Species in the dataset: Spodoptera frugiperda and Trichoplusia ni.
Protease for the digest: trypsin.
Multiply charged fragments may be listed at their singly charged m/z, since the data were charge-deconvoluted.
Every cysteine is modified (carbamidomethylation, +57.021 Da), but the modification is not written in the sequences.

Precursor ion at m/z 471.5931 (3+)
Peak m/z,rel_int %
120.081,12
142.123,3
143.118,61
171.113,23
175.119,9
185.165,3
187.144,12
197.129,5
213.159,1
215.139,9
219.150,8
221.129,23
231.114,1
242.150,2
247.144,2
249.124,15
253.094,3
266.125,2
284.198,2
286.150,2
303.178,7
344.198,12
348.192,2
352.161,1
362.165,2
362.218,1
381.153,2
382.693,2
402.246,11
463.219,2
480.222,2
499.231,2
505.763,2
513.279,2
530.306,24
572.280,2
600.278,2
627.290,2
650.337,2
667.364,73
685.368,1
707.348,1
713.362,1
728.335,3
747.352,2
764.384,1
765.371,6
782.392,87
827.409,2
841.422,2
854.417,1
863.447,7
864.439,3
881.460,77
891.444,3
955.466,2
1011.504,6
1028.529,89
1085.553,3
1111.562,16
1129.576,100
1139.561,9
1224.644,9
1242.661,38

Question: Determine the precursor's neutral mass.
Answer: 1411.757 Da [(m/z − 1.00728) × 3].

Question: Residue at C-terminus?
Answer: Arginine, i.e. R.

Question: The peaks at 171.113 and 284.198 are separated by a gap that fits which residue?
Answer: The residue matching the gap of 113.085 is leucine or isoleucine (L/I), residue mass 113.084.

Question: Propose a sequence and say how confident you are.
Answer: AVITFVDHQVQR
Confidence: 0.99

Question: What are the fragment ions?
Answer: imm F (120.081), a2 (143.118), b2 (171.113), y1 (175.119), internal VI-CO (185.165), internal IT-CO (187.144), internal IT-H2O (197.129), internal VI (213.159), internal IT (215.139), internal FV-CO (219.150), internal TF-CO (221.129), internal TF-H2O (231.114), internal FV (247.144), internal TF (249.124), internal DH (253.094), internal HQ (266.125), b3 (284.198), y2-NH3 (286.150), y2 (303.178), internal TFV (348.192), internal VDH (352.161), internal DHQ (381.153), y6-H2O²⁺ (382.693), y3 (402.246), internal TFVD (463.219), internal VDHQ (480.222), internal FVDH (499.231), y8-H2O²⁺ (505.763), y4-NH3 (513.279), y4 (530.306), y5-NH3 (650.337), y5 (667.364), y6-H2O (764.384), y6-NH3 (765.371), y6 (782.392), y7-H2O (863.447), y7-NH3 (864.439), y7 (881.460), y8-NH3 (1011.504), y8 (1028.529), y9-H2O (1111.562), y9 (1129.576), y10-H2O (1224.644), y10 (1242.661)